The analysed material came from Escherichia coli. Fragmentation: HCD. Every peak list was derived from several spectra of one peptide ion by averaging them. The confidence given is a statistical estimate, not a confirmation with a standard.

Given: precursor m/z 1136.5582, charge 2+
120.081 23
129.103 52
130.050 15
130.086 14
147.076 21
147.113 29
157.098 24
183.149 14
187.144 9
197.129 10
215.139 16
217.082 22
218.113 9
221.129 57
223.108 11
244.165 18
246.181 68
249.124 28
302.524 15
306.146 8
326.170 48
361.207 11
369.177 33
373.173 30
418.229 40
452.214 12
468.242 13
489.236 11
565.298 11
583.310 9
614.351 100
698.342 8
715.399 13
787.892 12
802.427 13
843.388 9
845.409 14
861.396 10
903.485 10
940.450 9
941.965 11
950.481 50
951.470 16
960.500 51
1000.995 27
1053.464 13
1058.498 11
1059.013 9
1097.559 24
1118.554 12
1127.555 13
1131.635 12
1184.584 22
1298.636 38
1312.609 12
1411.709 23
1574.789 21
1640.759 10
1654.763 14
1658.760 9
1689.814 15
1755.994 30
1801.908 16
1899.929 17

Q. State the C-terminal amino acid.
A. Lysine [K].

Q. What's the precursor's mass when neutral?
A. 2271.102 Da, which is the difference m/z − 1.00728 multiplied by 2.

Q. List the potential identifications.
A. GVDTPIDYLNSHGTSTPVGDVK
Assignment confidence: 99%

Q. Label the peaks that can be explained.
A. 129.103 -> a2, 130.086 -> y1-NH3, 147.113 -> y1, 157.098 -> b2, 197.129 -> int(PV), 217.082 -> int(DT), 246.181 -> y2, 326.170 -> int(PID), 361.207 -> y3, 369.177 -> int(PVGD), 373.173 -> b4, 418.229 -> y4, 452.214 -> b5-H2O, 468.242 -> int(PVGDV), 489.236 -> int(PIDY), 565.298 -> b6-H2O, 583.310 -> b6, 614.351 -> y6, 698.342 -> b7, 715.399 -> y7, 787.892 -> y15^2+, 802.427 -> y8, 843.388 -> b8-H2O, 845.409 -> y16^2+, 861.396 -> b8, 903.485 -> y9, 941.965 -> y18-NH3^2+, 950.481 -> y18^2+, 960.500 -> y10, 1000.995 -> y19^2+, 1058.498 -> y20^2+, 1059.013 -> y20^2+ isotope, 1097.559 -> y11, 1127.555 -> p-H2O^2+, 1184.584 -> y12, 1298.636 -> y13, 1312.609 -> b12, 1411.709 -> y14, 1574.789 -> y15, 1640.759 -> b16-H2O, 1658.760 -> b16, 1689.814 -> y16, 1899.929 -> y18